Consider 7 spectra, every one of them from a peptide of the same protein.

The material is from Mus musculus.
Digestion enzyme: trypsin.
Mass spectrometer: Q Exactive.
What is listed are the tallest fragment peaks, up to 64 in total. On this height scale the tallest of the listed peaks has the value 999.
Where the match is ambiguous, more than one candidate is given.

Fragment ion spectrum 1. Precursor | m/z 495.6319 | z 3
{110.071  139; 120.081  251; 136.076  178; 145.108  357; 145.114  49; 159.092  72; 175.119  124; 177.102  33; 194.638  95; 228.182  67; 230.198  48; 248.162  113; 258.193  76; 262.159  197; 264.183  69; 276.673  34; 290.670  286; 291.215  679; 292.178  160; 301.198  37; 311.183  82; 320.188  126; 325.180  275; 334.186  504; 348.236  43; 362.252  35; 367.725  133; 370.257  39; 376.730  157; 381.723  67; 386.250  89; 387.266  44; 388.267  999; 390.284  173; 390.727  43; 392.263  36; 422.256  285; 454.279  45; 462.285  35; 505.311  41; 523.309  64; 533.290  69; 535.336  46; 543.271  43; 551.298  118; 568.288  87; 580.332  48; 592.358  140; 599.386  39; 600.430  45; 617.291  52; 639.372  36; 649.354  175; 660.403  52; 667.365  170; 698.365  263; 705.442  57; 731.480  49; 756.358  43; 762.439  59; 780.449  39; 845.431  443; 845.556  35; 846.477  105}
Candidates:
1. (+144.10)-LQHGSILGFPK(+144.10): very strong
Labelled peaks: 291.215 (y1), 388.267 (y2), 194.638 (y2^2), 535.336 (y3), 592.358 (y4), 705.442 (y5), 258.193 (b1), 386.250 (b2), 523.309 (b3), 262.159 (b3^2), 580.332 (b4), 290.670 (b4^2), 667.365 (b5), 334.186 (b5^2), 780.449 (b6), 390.727 (b6^2), 370.257 (y2-18), 649.354 (b5-18), 325.180 (b5-18^2), 762.439 (b6-18), 381.723 (b6-18^2), 230.198 (a1), 639.372 (a5), 110.071 (Imm-H), 120.081 (Imm-F), 145.108 (cleaved tag)

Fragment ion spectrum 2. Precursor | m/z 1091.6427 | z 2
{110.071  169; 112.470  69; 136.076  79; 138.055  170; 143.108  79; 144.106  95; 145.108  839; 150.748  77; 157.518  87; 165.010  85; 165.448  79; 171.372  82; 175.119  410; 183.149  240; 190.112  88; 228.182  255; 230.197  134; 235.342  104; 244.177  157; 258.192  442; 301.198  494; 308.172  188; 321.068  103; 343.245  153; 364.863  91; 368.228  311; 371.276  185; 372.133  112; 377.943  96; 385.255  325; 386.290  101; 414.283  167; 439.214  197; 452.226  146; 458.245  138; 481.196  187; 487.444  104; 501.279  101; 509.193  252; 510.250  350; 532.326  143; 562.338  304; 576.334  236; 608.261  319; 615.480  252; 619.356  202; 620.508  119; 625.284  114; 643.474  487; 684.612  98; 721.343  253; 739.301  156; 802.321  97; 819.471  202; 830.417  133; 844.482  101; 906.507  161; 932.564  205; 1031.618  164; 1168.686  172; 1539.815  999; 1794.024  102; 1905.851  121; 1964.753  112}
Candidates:
1. (+144.10)-IIK(+144.10)PC(+57.02)NHVLSLSFPIR: very strong
Labelled peaks: 175.119 (y1), 385.255 (y3), 532.326 (y4), 619.356 (y5), 819.471 (y7), 932.564 (y8), 1031.618 (y9), 1168.686 (y10), 1539.815 (y13), 906.507 (y14^2), 258.192 (b1), 371.276 (b2), 643.474 (b3), 368.228 (y3-17), 576.334 (y10-17^2), 230.197 (a1), 615.480 (a3), 372.133 (int PC(+57.02)N), 386.290 (int IK(+144.10)), 509.193 (int PC(+57.02)NH), 608.261 (int PC(+57.02)NHV), 721.343 (int PC(+57.02)NHVL), 110.071 (Imm-H), 145.108 (cleaved tag)

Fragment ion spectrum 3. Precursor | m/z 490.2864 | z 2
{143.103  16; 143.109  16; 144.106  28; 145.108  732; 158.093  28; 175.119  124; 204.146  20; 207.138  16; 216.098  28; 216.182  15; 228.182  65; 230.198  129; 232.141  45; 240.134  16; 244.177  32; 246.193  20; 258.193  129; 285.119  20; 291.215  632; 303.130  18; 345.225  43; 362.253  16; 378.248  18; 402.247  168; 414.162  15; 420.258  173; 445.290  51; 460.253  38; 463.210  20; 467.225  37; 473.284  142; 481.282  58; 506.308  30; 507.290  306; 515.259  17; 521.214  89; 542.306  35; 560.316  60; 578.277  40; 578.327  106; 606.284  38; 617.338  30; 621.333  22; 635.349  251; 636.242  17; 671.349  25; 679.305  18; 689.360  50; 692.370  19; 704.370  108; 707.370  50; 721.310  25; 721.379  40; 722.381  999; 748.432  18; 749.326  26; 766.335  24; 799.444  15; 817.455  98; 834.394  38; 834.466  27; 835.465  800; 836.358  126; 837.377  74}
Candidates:
1. (+144.10)-ISGASEK(+144.10): very strong
Labelled peaks: 291.215 (y1), 420.258 (y2), 507.290 (y3), 578.327 (y4), 635.349 (y5), 722.381 (y6), 258.193 (b1), 345.225 (b2), 402.247 (b3), 473.284 (b4), 560.316 (b5), 689.360 (b6), 617.338 (y5-18), 704.370 (y6-18), 542.306 (b5-18), 671.349 (b6-18), 230.198 (a1), 445.290 (a4), 481.282 (prec-18^2), 216.098 (int SGA), 303.130 (int SGAS), 145.108 (cleaved tag)

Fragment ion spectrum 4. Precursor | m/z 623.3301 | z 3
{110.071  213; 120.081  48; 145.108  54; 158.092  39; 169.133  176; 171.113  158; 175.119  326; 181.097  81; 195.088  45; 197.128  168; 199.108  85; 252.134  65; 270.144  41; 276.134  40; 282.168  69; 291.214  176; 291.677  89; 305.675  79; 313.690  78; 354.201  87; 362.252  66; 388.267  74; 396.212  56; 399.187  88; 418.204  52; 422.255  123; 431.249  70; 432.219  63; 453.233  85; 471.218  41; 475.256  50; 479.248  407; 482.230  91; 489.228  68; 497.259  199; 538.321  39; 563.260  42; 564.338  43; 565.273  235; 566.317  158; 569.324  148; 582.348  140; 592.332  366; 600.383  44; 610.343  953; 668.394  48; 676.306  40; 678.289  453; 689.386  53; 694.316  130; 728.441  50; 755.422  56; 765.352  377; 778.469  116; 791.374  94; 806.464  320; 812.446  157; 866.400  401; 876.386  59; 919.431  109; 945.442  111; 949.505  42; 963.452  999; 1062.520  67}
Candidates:
1. (+144.10)-HGGTIPVVPTAEFQDR: very strong
Labelled peaks: 175.119 (y1), 418.204 (y3), 565.273 (y4), 694.316 (y5), 765.352 (y6), 866.400 (y7), 963.452 (y8), 482.230 (y8^2), 1062.520 (y9), 282.168 (b1), 396.212 (b3), 497.259 (b4), 610.343 (b5), 305.675 (b5^2), 354.201 (b6^2), 806.464 (b7), 158.092 (y1-17), 676.306 (y5-18), 945.442 (y8-18), 479.248 (b4-18), 592.332 (b5-18), 689.386 (b6-18), 582.348 (a5), 778.469 (a7), 169.133 (int PV-28), 171.113 (int PT-28), 181.097 (int PT-18), 197.128 (int PV), 199.108 (int PT), 252.134 (int PTA-18), 270.144 (int PTA), 276.134 (int FQ), 399.187 (int PTAE), 110.071 (Imm-H), 120.081 (Imm-F), 145.108 (cleaved tag)

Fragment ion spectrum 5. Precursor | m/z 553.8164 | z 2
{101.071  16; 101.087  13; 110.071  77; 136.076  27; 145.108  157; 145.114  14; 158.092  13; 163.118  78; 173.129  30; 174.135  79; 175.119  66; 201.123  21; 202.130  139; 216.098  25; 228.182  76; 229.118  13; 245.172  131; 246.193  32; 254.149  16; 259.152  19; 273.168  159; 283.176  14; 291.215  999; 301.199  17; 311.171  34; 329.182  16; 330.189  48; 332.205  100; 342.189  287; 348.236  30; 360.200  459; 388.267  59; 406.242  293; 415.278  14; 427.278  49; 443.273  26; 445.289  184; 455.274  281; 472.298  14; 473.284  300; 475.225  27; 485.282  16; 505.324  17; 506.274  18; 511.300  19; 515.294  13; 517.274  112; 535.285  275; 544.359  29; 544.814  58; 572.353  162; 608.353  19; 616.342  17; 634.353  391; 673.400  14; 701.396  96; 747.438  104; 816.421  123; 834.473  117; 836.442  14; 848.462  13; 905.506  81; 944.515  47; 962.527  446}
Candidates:
1. (+144.10)-GASIVEDK(+144.10): very strong
Labelled peaks: 291.215 (y1), 406.242 (y2), 535.285 (y3), 634.353 (y4), 747.438 (y5), 834.473 (y6), 905.506 (y7), 202.130 (b1), 273.168 (b2), 360.200 (b3), 473.284 (b4), 572.353 (b5), 701.396 (b6), 816.421 (b7), 517.274 (y3-18), 616.342 (y4-18), 342.189 (b3-18), 455.274 (b4-18), 174.135 (a1), 245.172 (a2), 332.205 (a3), 445.289 (a4), 544.359 (a5), 673.400 (a6), 544.814 (prec-18^2), 173.129 (int SI-28), 201.123 (int SI), 229.118 (int VE), 145.108 (cleaved tag)

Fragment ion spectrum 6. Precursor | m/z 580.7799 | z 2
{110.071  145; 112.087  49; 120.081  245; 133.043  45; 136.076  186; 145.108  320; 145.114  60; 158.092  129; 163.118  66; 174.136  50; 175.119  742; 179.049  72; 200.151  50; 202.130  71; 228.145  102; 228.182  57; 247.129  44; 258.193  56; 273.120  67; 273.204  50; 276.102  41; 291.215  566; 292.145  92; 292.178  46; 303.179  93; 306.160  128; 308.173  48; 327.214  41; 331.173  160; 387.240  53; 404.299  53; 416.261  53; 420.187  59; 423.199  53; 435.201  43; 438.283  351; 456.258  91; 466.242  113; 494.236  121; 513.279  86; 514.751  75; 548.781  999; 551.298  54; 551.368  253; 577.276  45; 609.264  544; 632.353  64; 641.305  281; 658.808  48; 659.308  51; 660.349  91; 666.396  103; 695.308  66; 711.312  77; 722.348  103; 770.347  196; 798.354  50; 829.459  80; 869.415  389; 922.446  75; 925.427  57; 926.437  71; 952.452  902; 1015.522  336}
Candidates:
1. (+144.10)-M(+15.99)VEGFFDR: very strong
Labelled peaks: 175.119 (y1), 641.305 (y5), 770.347 (y6), 869.415 (y7), 292.145 (b1), 577.276 (b4), 158.092 (y1-17), 273.120 (y2-17), 420.187 (y3-17), 327.214 (b2-64), 456.258 (b3-64), 513.279 (b4-64), 660.349 (b5-64), 922.446 (b7-64), 548.781 (prec-64^2), 112.087 (Imm-R-17), 120.081 (Imm-F), 145.108 (cleaved tag)

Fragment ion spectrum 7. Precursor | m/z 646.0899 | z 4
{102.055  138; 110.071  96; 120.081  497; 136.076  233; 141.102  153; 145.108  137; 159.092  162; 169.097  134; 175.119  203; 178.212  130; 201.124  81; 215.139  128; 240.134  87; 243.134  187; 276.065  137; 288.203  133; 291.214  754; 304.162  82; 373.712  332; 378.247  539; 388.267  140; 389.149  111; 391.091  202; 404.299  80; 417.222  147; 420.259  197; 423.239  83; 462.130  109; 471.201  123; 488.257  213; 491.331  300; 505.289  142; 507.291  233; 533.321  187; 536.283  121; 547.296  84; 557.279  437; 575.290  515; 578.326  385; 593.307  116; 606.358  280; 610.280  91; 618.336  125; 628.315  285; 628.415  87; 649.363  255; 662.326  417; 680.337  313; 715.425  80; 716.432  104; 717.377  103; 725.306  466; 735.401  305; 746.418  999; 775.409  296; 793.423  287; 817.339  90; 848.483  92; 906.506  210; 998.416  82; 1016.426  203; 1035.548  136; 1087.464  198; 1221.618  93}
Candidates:
1. (+144.10)-VYEGSILEADC(+57.02)DILIPAASEK(+144.10): very strong
Labelled peaks: 291.214 (y1), 420.259 (y2), 507.291 (y3), 578.326 (y4), 649.363 (y5), 746.418 (y6), 373.712 (y6^2), 536.283 (b3), 593.307 (b4), 680.337 (b5), 793.423 (b6), 906.506 (b7), 1035.548 (b8), 1221.618 (b10), 575.290 (b4-18), 662.326 (b5-18), 775.409 (b6-18), 141.102 (int PA-28), 169.097 (int PA), 201.124 (int SI), 215.139 (int LE-28), 240.134 (int PAA), 243.134 (int LE), 276.065 (int DC(+57.02)), 389.149 (int C(+57.02)DI), 391.091 (int DC(+57.02)D), 462.130 (int ADC(+57.02)D), 102.055 (Imm-E), 136.076 (Imm-Y), 145.108 (cleaved tag)

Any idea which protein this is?
Glutamate dehydrogenase 1, mitochondrial (Glud1, P26443).

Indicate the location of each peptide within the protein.
MVEGFFDR (69-76), GASIVEDK (77-84), IIKPCNHVLSLSFPIR (108-123), LQHGSILGFPK (353-363), VYEGSILEADCDILIPAASEK (366-386), HGGTIPVVPTAEFQDR (481-496), ISGASEK (497-503).

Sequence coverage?
The peptides cover 87 of the 558 residues, i.e. 16%.